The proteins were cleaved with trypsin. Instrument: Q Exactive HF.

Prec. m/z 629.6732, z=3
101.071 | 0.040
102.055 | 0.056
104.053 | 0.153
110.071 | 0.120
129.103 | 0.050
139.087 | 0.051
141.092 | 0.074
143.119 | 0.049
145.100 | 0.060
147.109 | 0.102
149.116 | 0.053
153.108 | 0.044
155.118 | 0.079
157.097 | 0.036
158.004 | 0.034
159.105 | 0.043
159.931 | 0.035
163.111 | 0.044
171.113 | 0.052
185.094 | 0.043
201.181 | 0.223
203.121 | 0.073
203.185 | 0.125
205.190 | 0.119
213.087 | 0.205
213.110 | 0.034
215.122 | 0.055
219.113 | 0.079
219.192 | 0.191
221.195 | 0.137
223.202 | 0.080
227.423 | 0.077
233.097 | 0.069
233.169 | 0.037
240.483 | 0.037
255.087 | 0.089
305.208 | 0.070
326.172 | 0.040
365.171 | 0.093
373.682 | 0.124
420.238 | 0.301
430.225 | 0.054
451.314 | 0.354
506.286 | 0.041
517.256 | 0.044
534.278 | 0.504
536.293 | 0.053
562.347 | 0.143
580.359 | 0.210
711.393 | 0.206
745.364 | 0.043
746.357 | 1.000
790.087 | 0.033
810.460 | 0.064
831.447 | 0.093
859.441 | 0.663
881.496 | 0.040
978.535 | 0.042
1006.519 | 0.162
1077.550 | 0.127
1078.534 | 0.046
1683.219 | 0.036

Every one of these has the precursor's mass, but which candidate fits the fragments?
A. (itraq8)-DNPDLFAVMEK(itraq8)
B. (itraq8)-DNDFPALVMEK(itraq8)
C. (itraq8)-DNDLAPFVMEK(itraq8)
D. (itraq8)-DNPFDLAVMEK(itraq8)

Answer: A, (itraq8)-DNPDLFAVMEK(itraq8).

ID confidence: 99%
Assigned peaks:
451.314 → y1
580.359 → y2
711.393 → y3
810.460 → y4
881.496 → y5
420.238 → b1
534.278 → b2
746.357 → b4
859.441 → b5
1006.519 → b6
1077.550 → b7
562.347 → y2-18
517.256 → b2-17
506.286 → a2
831.447 → a5
171.113 → internal-AV
213.087 → internal-PD
219.113 → internal-FA
102.055 → imm. E
104.053 → imm. M
305.208 → whole tag